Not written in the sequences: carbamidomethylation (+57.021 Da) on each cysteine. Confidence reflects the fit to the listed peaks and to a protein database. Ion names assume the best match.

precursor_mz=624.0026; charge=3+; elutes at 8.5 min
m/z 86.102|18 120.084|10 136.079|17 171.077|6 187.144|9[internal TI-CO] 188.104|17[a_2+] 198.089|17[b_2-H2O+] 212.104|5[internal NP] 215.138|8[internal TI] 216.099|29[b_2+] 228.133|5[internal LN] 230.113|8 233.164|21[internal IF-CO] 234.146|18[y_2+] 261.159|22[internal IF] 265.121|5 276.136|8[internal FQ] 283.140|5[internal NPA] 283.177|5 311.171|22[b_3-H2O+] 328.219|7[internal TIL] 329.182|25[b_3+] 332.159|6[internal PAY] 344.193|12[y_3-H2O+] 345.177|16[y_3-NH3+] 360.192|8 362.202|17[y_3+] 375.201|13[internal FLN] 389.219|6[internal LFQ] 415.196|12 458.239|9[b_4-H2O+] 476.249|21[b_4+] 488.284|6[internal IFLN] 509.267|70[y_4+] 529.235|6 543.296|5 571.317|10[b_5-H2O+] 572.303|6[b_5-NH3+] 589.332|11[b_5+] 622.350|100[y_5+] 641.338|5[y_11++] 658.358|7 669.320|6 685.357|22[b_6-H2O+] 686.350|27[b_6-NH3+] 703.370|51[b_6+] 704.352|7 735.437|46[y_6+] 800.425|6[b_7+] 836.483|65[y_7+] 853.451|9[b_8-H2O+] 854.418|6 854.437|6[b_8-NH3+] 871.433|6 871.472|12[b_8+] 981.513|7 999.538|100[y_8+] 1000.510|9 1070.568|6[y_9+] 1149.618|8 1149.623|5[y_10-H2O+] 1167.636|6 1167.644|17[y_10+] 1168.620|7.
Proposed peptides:
1. NTIFLNPAYTILFQSK	high
PTMs: none
Molecular formula: C89H136N20O24
Explained intensity: 84%
Bond coverage: 13 of 15
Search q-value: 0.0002
Neutral mass: 1868.986 Da

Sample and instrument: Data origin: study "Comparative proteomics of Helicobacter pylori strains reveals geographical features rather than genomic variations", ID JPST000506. Recorded for this sample: organism: Helicobacter pylori. enzyme=trypsin.